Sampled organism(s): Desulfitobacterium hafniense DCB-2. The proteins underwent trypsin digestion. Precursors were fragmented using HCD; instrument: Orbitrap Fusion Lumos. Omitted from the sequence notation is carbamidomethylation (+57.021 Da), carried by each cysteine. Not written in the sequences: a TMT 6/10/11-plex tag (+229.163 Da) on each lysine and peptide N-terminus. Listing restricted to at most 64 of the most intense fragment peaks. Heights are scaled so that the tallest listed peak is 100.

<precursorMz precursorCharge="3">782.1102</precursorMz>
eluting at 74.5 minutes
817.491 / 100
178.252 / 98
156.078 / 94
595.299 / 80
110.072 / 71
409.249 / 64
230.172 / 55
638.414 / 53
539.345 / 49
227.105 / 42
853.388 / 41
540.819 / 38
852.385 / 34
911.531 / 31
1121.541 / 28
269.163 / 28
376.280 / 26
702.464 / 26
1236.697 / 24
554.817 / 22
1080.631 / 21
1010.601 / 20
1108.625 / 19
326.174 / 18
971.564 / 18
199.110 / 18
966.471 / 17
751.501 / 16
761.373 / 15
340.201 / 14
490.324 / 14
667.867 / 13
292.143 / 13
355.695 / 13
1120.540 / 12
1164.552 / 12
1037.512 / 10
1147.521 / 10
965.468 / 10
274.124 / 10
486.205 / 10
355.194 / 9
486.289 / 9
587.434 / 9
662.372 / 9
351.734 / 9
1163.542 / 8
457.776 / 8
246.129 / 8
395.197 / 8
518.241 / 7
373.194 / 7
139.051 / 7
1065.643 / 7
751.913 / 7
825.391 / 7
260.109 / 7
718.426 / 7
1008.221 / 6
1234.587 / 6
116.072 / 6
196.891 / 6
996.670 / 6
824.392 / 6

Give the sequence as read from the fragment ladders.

The neutral mass of the precursor (m/z 782.1102, 3+) is 2343.309 Da.

The y series goes from the C-terminus, and its starting value is water plus a proton (19.018):
y1 376.280: +357.262 = K(+229.16)
y2 539.345: +163.065 = Y
y3 638.414: +99.069 = V
y4 751.501: +113.087 = L/I
y5 911.531: +160.030 = C(+57.02)
y6 1010.601: +99.070 = V
y8 1236.697: +226.096 = a mass that would fit E + P
Gap between the last y ion and the whole peptide (MH+): 1107.62 = a stretch that the mass alone does not identify

b ladder as read from the N-terminus, with a proton (1.007) as the base:
b1 587.434: +586.427 = K(+229.16) with the terminal +229.16
b2 702.464: +115.030 = D
b3 817.491: +115.027 = D
b5 971.564: +154.073 = a mass that would fit G + P
b6 1108.625: +137.061 = H

Result: KDD[gap 154.073]H[gap 226.096]VCLVYK, incomplete where a mass is shown. Mass does not tell L from I, so L stands for either.

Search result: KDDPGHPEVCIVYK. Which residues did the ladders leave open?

154.073 = PG (calculated 154.074)
226.096 = PE (calculated 226.095)
Its calculated mass is 2343.287 Da, and the precursor gives 2343.309.

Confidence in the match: confident
Fragment ions: 110.072: immonium H; 230.172: intact tag; 292.143: int PGH; 326.174: int PEV; 351.734: b2++; 373.194: int VCI; 376.280: y1; 409.249: b3++; 457.776: b4++; 486.205: int PEVC; 486.289: b5++; 518.241: int PGHPE; 539.345: y2; 554.817: b6++; 587.434: b1; 638.414: y3; 667.867: b8++; 702.464: b2; 751.501: y4; 817.491: b3; 911.531: y5; 971.564: b5; 1010.601: y6; 1080.631: a6; 1108.625: b6; 1236.697: y8